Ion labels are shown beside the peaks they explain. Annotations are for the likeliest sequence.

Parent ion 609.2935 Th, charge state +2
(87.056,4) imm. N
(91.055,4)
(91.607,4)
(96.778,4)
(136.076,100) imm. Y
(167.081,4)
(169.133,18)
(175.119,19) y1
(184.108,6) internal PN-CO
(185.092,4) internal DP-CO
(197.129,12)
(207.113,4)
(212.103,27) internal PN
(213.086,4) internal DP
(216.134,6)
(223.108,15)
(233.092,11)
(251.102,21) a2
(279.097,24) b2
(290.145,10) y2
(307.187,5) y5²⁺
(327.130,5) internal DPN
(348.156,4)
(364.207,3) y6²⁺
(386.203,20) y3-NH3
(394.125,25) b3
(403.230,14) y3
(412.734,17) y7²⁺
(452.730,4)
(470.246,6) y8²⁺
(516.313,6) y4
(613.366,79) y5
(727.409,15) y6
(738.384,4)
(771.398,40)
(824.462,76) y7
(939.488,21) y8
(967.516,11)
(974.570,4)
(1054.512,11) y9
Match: YDDPNPILDR
Probability correct: 0.99
Modifications: none | Monoisotopic mass: 1216.5724 Da | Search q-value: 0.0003 | Neutral mass: 1216.572 Da | Order not shown by the fragments: none

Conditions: Digestion: trypsin. Instrument: Q Exactive; fragmentation: HCD.